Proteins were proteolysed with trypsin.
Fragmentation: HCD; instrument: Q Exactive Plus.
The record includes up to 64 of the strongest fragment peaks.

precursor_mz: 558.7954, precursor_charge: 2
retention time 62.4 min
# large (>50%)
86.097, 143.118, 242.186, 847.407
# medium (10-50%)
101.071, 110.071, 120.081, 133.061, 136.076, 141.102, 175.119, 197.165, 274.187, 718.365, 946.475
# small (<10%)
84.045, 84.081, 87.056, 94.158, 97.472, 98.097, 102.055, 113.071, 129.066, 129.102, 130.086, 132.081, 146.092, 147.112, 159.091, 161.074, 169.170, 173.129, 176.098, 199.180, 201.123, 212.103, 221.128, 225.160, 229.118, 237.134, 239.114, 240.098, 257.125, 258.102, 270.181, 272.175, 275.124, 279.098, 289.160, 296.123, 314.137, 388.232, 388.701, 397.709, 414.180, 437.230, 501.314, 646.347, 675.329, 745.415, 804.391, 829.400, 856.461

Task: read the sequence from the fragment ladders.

The precursor ion at m/z 558.7954 carries charge 2+, so its neutral mass is 1115.576 Da.

The y-ion series, read from the C-terminus, with a start of 19.018 (water plus a proton):
y1 175.119: +156.101 = R
y? 289.160: +114.041 = possibly N, or G + G
y? 388.232: +99.072 = V
y? 501.314: +113.082 = L/I
y? 718.365: +217.051 = a gap that may be C(+57.02) + G (this step gives no order)
y? 847.407: +129.042 = E
y? 946.475: +99.068 = V
What is left from the last y ion to MH+: 170.11 = L/I with the terminal +57.02

The steps fix (+57.02)-LVE[217.051]LV[114.041]R, where a mass stands for residues that they leave open. L is written for L/I.

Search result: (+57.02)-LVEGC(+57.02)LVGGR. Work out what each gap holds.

GC(+57.02) weighs 217.052, for the gap of 217.051.
GG weighs 114.043, for the gap of 114.041.
The whole peptide comes to 1115.576 Da, against 1115.576 measured.

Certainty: 0.85
Peaks accounted for:
imm E-H2O	84.045
imm L/I	86.097
imm E	102.055
a1	143.118
y1	175.119
internal-VE-CO	201.123
internal-VE	229.118
a2	242.186
b2	270.181
y3	289.160
y4	388.232
y5	501.314
y7	718.365
y8-H2O	829.400
y8	847.407
y9	946.475